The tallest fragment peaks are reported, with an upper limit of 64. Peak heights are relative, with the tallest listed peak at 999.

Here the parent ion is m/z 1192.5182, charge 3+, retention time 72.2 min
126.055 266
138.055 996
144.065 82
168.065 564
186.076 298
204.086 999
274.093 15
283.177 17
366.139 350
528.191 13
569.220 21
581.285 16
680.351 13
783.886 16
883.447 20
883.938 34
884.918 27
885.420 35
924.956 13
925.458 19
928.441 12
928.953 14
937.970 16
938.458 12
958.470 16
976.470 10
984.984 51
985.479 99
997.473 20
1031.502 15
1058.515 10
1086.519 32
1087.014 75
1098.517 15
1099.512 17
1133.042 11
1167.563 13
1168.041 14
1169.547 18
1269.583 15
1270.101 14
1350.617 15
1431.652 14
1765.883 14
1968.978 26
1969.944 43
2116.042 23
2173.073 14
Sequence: ISPGKNATGMEVGWYR plus an N-glycan near 1810 Da; its composition is open
Posterior probability: 90%
Annotation:
126.055 266 ?
138.055 996 HexNAc fragment
144.065 82 HexNAc fragment
168.065 564 HexNAc-2H2O
186.076 298 HexNAc-H2O
204.086 999 HexNAc
274.093 15 ?
283.177 17 PGK internal
366.139 350 HexHexNAc
528.191 13 Hex2HexNAc
569.220 21 ?
581.285 16 y4
680.351 13 y5
783.886 16 ?
883.447 20 Y0^2
883.938 34 ?
884.918 27 ?
885.420 35 ?
924.956 13 ?
925.458 19 ?
928.441 12 ?
928.953 14 ?
937.970 16 ?
938.458 12 ?
958.470 16 ?
976.470 10 ?
984.984 51 Y1^2
985.479 99 Y1^2 13C
997.473 20 y8
1031.502 15 ?
1058.515 10 ?
1086.519 32 b11
1087.014 75 ?
1098.517 15 y9
1099.512 17 y9 13C
1133.042 11 ?
1167.563 13 b12-H2O
1168.041 14 ?
1169.547 18 y10
1269.583 15 ?
1270.101 14 ?
1350.617 15 ?
1431.652 14 ?
1765.883 14 Y0
1968.978 26 Y1
1969.944 43 ?
2116.042 23 ?
2173.073 14 ?

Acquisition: Sample origin: Mus musculus. Recorded for this sample: genotype: wild type; material: forebrain; extract: integral membrane fraction (carbonate-extracted); time: adult. The sample was digested using trypsin.